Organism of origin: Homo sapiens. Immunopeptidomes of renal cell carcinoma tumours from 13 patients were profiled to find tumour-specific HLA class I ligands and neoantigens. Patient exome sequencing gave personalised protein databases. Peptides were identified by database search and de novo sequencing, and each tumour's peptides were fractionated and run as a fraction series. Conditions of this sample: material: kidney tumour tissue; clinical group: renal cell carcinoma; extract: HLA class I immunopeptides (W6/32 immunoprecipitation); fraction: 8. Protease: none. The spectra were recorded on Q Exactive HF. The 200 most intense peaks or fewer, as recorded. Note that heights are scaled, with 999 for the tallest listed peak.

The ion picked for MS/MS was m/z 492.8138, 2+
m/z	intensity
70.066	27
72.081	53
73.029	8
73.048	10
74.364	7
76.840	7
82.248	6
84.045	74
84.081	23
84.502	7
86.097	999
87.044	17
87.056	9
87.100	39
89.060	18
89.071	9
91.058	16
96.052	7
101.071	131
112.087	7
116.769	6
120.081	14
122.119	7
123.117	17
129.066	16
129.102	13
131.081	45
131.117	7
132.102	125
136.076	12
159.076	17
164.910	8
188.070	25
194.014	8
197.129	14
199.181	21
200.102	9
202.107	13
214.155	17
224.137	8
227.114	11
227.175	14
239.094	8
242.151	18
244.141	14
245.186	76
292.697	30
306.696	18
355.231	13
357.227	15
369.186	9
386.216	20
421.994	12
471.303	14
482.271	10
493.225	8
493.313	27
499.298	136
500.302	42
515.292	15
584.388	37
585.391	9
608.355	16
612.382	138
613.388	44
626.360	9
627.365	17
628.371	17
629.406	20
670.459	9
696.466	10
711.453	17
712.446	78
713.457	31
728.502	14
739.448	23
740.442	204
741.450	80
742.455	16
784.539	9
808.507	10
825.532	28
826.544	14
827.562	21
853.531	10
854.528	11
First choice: SRAALLQLL - high, 95%
Monoisotopic mass: 983.6128 Da; Mass error: +0.3 ppm; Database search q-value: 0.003; Source protein: Lysosomal acid phosphatase (ACP2, P11117); Measured neutral mass: 983.613 Da
Fragment matches:
Imm-L/I 86.097
b7+ 740.442
b6+ 612.382
b5+ 499.298
Imm-Q 101.071
y1+ 132.102
b7+ isotope 741.450
a7+ 712.446
y2+ 245.186
Imm-Q-NH3 84.045
b6+ isotope 613.388
b5+ isotope 500.302
Imm-L/I isotope 87.100
a6+ 584.388
a8+ 825.532
b4+ 386.216
b6++ 306.696
int(LQ) 242.151
int(LQ-CO) 214.155
b7+ 2nd isotope 742.455
y2-H2O+ 227.175
b2+ 244.141
a5+ 471.303
b2-NH3+ 227.114
b8+ isotope 854.528
b5-NH3+ 482.271
b8+ 853.531
a6+ isotope 585.391
b4-NH3+ 369.186
Imm-R-NH3 112.087